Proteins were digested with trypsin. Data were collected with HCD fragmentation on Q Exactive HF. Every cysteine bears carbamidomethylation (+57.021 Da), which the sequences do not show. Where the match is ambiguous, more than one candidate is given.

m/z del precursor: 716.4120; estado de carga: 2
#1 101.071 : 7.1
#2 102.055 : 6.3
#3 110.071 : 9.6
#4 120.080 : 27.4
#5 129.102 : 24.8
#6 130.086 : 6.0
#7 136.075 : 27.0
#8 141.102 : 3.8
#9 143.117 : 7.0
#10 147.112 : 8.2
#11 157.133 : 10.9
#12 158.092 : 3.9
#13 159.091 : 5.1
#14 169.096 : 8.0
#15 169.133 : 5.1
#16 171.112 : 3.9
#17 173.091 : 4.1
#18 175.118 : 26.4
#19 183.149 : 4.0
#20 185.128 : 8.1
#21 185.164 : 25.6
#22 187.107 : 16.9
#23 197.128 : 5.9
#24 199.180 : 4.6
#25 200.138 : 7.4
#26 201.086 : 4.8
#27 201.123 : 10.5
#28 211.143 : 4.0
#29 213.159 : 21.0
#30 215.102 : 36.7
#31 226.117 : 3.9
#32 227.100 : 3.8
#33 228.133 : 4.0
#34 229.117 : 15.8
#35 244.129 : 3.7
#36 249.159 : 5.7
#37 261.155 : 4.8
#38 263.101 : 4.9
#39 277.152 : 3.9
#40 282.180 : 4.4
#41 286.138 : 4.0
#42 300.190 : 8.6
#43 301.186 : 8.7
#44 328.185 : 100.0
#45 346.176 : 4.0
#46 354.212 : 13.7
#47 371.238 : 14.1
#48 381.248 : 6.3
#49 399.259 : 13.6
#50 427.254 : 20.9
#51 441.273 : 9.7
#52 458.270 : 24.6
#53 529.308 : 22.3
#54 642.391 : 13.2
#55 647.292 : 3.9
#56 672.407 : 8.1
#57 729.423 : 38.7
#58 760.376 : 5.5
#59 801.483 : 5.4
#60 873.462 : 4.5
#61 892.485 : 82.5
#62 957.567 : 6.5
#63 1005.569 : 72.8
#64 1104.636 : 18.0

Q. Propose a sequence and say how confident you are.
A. VDLVIYSLASPVR
How sure: near certain, 99%
Other possibilities: none

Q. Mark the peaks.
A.
136.08	immonium Y
157.13	internal LA-CO
158.09	y1-NH3+
169.13	internal PV-CO
175.12	y1+
185.13	internal LA
185.16	internal LV-CO
187.11	a2+
197.13	internal PV
201.12	internal SL
213.16	internal LV
215.10	b2+
229.12	internal DL
249.16	internal IY-CO
277.15	internal IY
300.19	a3+
328.19	b3+
354.21	y3-NH3+
371.24	y3+
399.26	a4+
427.25	b4+
458.27	y4+
529.31	y5+
642.39	y6+
729.42	y7+
892.49	y8+
1005.57	y9+
1104.64	y10+

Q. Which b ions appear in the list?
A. b2, b3 and b4.